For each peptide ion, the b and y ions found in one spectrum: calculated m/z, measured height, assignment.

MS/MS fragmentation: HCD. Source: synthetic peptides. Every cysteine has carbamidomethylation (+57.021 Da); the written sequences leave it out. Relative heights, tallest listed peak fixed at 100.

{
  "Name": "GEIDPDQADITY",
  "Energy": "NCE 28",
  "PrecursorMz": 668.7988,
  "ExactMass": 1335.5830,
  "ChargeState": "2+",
  "Mz": [182.0812, 187.0713, 283.1288, 300.1554, 396.2129, 415.1823, 512.2351, 582.2770, 627.2620, 755.3206, 826.3577, 922.4153, 941.3847, 1037.4421, 1054.4688, 1155.5165],
  "intensity": [100, 35, 84, 13, 2, 17, 2, 3, 3, 27, 13, 19, 27, 6, 26, 11],
  "ion": ["y1", "b2", "y2", "b3", "y3", "b4", "b5", "y5", "b6", "b7", "b8", "y8", "b9", "y9", "b10", "b11"]
}

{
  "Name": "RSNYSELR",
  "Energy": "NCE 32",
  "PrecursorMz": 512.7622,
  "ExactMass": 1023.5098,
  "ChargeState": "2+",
  "Mz": [175.1190, 244.1404, 288.2030, 304.6430, 358.1833, 417.2456, 434.7116, 521.2466, 608.2787, 667.3409, 737.3213, 781.3839, 850.4053, 868.4159],
  "intensity": [38, 2, 95, 1, 3, 2, 1, 7, 9, 5, 100, 8, 20, 27],
  "ion": ["y1", "b2", "y2", "b5^2", "b3", "y3", "y7^2", "b4", "b5", "y5", "b6", "y6", "b7", "y7"]
}

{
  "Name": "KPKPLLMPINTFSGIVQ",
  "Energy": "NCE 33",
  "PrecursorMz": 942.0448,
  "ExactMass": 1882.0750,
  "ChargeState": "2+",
  "Mz": [147.0764, 226.1550, 246.1448, 354.2500, 453.2857, 564.3868, 566.8492, 617.3730, 677.4709, 690.9072, 734.4232, 762.9340, 808.5114, 819.4760, 869.0102, 1018.6482, 1075.5782, 1132.6910, 1233.7388, 1380.8073, 1524.8607],
  "intensity": [100, 25, 93, 10, 3, 4, 9, 26, 17, 13, 13, 68, 53, 49, 20, 12, 3, 5, 6, 7, 6],
  "ion": ["y1", "b2", "y2", "b3", "b8^2", "b5", "b10^2", "b11^2", "b6", "b12^2", "b13^2", "b14^2", "b7", "b15^2", "b16^2", "b9", "y10", "b10", "b11", "b12", "b14"]
}

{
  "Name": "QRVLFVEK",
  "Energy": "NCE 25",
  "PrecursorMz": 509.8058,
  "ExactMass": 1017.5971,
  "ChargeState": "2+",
  "Mz": [147.1128, 276.1554, 285.1670, 322.6976, 372.2318, 375.2238, 384.2354, 436.7531, 497.3195, 522.2922, 635.3763, 644.3879, 734.4447, 743.4563, 872.4988],
  "intensity": [61, 44, 4, 5, 6, 13, 1, 7, 17, 12, 2, 48, 5, 89, 100],
  "ion": ["y1", "y2", "b2", "b5^2", "b6^2", "y3", "b3", "b7^2", "b4", "y4", "y5", "b5", "y6", "b6", "b7"]
}

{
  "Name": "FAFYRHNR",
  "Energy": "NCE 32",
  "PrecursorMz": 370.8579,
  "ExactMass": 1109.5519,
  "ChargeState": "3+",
  "Mz": [175.1190, 213.6140, 219.1128, 289.1619, 291.6646, 343.1765, 366.1812, 373.1963, 426.2208, 446.7305, 482.2490, 685.3456, 745.3853],
  "intensity": [40, 3, 15, 11, 5, 3, 2, 18, 34, 70, 100, 4, 2],
  "ion": ["y1", "y3^2", "b2", "y2", "y4^2", "b5^2", "b3", "y5^2", "y3", "y6^2", "y7^2", "b5", "y5"]
}

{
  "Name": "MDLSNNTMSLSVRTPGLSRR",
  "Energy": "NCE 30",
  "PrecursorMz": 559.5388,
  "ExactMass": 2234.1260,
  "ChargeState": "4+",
  "Mz": [175.1190, 247.0747, 343.2088, 360.1588, 443.5967, 487.2769, 520.9595, 558.9738, 564.8334, 596.9881, 621.3755, 625.9988, 663.6935, 664.8915, 702.0358, 730.4117, 780.9355, 837.9570, 894.9785, 938.4945],
  "intensity": [27, 62, 4, 11, 5, 16, 26, 21, 18, 42, 5, 100, 50, 45, 49, 33, 33, 18, 7, 15],
  "ion": ["y1", "b2", "y6^2", "b3", "y12^3", "y13^3", "y14^3", "y15^3", "y10^2", "y16^3", "y11^2", "y17^3", "y18^3", "y12^2", "y19^3", "y13^2", "y14^2", "y15^2", "y16^2", "y17^2"]
}

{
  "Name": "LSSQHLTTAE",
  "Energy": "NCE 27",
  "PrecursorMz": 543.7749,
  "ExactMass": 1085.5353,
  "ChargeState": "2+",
  "Mz": [148.0604, 201.1234, 219.0975, 320.1452, 333.6821, 384.2060, 416.2140, 421.1929, 434.7298, 443.7169, 470.2484, 487.2329, 534.2770, 553.2729, 666.3569, 671.3359, 767.4046, 799.3945, 868.4523, 886.4265, 939.4894, 973.4585],
  "intensity": [100, 29, 69, 17, 1, 2, 1, 5, 10, 3, 9, 2, 2, 12, 15, 5, 19, 1, 19, 20, 20, 18],
  "ion": ["y1", "b2", "y2", "y3", "b6^2", "b7^2", "b4", "y4", "b8^2", "y8^2", "b9^2", "y9^2", "y5", "b5", "b6", "y6", "b7", "y7", "b8", "y8", "b9", "y9"]
}

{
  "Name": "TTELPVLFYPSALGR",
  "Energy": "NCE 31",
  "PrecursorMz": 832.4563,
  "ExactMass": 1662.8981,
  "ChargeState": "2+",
  "Mz": [175.1190, 203.1026, 232.1404, 332.1452, 445.2293, 503.2936, 542.2820, 600.3464, 610.3453, 641.3505, 763.4097, 901.5029, 910.4781, 1023.5622, 1122.6306, 1219.6833],
  "intensity": [7, 9, 3, 38, 8, 3, 3, 37, 10, 4, 29, 3, 36, 28, 7, 100],
  "ion": ["y1", "b2", "y2", "b3", "b4", "y5", "b5", "y6", "y11^2", "b6", "y7", "b8", "y8", "y9", "y10", "y11"]
}

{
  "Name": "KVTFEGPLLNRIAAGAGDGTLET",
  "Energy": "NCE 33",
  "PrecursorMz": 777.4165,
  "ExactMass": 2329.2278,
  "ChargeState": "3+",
  "Mz": [120.0655, 228.1707, 249.1081, 329.2183, 362.1922, 476.2867, 605.3293, 628.3615, 662.3508, 684.9036, 720.4221, 755.9407, 784.4514, 786.4230, 819.9699, 834.9494, 848.4807, 872.4876, 905.9941, 934.5049, 985.0287, 1041.5708],
  "intensity": [74, 22, 18, 18, 7, 7, 30, 18, 20, 11, 35, 33, 41, 7, 69, 8, 51, 10, 62, 57, 100, 21],
  "ion": ["y1", "b2", "y2", "b3", "y3", "b4", "b5", "b11^2", "b6", "b12^2", "b13^2", "b14^2", "b15^2", "y16^2", "b16^2", "y17^2", "b17^2", "b8", "b18^2", "b19^2", "b20^2", "b21^2"]
}

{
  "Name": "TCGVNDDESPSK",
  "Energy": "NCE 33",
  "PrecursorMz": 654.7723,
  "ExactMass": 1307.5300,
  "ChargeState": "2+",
  "Mz": [147.1128, 234.1448, 262.0856, 319.1071, 331.1976, 418.1755, 418.2296, 532.2184, 547.2722, 604.2484, 662.2991, 777.3261, 891.3690, 990.4374, 1047.4589, 1207.4895],
  "intensity": [5, 8, 48, 36, 46, 7, 27, 1, 14, 11, 16, 18, 71, 17, 100, 2],
  "ion": ["y1", "y2", "b2", "b3", "y3", "b4", "y4", "b5", "y5", "y11^2", "y6", "y7", "y8", "y9", "y10", "y11"]
}

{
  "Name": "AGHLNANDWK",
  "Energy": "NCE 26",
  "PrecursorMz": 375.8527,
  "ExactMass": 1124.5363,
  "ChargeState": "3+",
  "Mz": [147.1128, 266.1248, 333.1921, 379.2088, 448.2191, 493.2518, 527.7569, 562.2620, 564.2889],
  "intensity": [56, 54, 100, 16, 39, 50, 13, 55, 33],
  "ion": ["y1", "b3", "y2", "b4", "y3", "b5", "y9^2", "y4", "b6"]
}

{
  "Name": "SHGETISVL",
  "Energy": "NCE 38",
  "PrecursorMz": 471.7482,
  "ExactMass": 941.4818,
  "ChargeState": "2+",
  "Mz": [132.1019, 225.0982, 231.1703, 282.1197, 356.6667, 411.1623, 512.2100, 625.2940, 712.3260],
  "intensity": [73, 100, 19, 31, 2, 48, 63, 23, 23],
  "ion": ["y1", "b2", "y2", "b3", "b7^2", "b4", "b5", "b6", "b7"]
}

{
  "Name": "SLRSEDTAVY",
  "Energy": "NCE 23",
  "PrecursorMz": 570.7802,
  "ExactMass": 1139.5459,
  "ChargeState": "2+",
  "Mz": [182.0812, 281.1496, 357.2245, 395.1905, 430.7090, 480.2433, 688.3260, 789.3737, 860.4108, 959.4792],
  "intensity": [42, 16, 1, 3, 28, 25, 2, 6, 100, 62],
  "ion": ["y1", "y2", "b3", "b7^2", "b8^2", "b9^2", "b6", "b7", "b8", "b9"]
}

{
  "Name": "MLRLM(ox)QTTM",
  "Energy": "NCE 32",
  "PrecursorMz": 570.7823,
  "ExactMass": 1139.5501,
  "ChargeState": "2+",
  "Mz": [150.0583, 245.1318, 251.1060, 331.1798, 352.1537, 395.2091, 401.2329, 445.7330, 496.2568, 514.3170, 661.3524, 789.4109, 890.4587, 896.4329, 991.5063, 1009.5169],
  "intensity": [100, 9, 65, 9, 3, 9, 20, 13, 3, 12, 58, 52, 41, 9, 24, 6],
  "ion": ["y1", "b2", "y2", "b5^2", "y3", "b6^2", "b3", "b7^2", "b8^2", "b4", "b5", "b6", "b7", "y7", "b8", "y8"]
}